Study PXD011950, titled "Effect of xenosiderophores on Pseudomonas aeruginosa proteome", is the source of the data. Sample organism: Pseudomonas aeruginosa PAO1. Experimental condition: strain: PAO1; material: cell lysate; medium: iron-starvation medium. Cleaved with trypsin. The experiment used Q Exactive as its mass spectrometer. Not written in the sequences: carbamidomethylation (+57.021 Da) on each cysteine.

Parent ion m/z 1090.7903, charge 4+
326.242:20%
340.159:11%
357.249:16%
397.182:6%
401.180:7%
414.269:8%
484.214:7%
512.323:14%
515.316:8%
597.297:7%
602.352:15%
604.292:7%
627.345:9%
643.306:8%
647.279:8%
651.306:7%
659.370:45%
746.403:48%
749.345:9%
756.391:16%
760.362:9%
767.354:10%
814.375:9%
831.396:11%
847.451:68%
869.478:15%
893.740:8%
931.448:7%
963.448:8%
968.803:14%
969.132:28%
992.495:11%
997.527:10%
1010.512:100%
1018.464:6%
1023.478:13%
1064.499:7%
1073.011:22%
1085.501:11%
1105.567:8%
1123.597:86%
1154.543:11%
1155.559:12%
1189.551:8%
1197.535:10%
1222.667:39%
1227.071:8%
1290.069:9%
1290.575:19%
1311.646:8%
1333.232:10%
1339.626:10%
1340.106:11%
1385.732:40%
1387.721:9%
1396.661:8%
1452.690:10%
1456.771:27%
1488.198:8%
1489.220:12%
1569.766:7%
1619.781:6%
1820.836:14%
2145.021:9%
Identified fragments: y3 = 357.249, y4 = 414.269, y5 = 515.316, y6 = 602.352, y7 = 659.370, y8 = 746.403, y9 = 847.451, y10 = 1010.512, y11 = 1123.597, y12 = 1222.667, y13 = 1385.732, y14 = 1456.771, b3 = 326.242, b4 = 512.323, b5 = 627.345, b6 = 756.391, b7 = 869.478, b8 = 997.527, b11 = 1311.646, b16 = 1820.836, b18(2+) = 1023.478, b19 = 2145.021, b19(2+) = 1073.011, b20(2+) = 1154.543, b26(2+) = 1452.690, b27(2+) = 1488.198, y10-H2O = 992.495, b19-NH3(2+) = 1064.499, b21-NH3(2+) = 1189.551, internal PQN = 340.159, internal GPQN = 397.182, internal VWD = 401.180
Best hit: LLVWDEIQQGEGAEHDPQVYSGPQNLAYVIYTSGSTGLPK
Certainty: 99%
Other contenders: none
Molecular formula: C196H295N49O64; Calculated mass: 4359.1335 Da; Mass error: -0.3 ppm; Matched intensity: 70%; Precursor neutral mass: 4359.132 Da